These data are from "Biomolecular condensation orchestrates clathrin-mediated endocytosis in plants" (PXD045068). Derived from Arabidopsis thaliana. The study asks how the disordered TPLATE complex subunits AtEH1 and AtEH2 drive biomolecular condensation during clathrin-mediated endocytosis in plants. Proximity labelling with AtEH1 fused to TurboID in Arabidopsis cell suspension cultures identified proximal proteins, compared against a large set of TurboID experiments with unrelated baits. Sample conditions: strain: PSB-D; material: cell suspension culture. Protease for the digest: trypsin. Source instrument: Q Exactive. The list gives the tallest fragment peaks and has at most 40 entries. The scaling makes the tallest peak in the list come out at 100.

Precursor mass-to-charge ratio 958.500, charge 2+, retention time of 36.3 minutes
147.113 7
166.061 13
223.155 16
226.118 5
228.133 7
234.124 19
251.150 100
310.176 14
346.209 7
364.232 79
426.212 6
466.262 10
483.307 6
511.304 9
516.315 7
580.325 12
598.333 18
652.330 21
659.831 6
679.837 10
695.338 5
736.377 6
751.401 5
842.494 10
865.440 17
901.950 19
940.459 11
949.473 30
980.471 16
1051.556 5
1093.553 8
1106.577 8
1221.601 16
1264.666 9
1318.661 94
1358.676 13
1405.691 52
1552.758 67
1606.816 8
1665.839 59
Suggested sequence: LHLFSPQIDNVGEGVYK 99%
Monoisotopic mass: 1914.9840 Da
Share of listed intensity explained: 82%
Bonds covered: 14 of 16
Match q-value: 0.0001
Measured neutral mass: 1914.985 Da
Order taken from the database: G12-E13, G14-V15
Annotated peaks:
  147.11 y1+
  223.16 a2+
  226.12 int(PQ)
  251.15 b2+
  310.18 y2+
  364.23 b3+
  466.26 y4+
  483.31 a4+
  511.30 b4+
  580.33 b5-H2O+
  598.33 b5+
  652.33 y6+
  659.83 y12++
  751.40 y7+
  865.44 y8+
  901.95 y16++
  980.47 y9+
  1051.56 b9+
  1093.55 y10+
  1221.60 y11+
  1264.67 b11+
  1318.66 y12+
  1405.69 y13+
  1552.76 y14+
  1606.82 b15+
  1665.84 y15+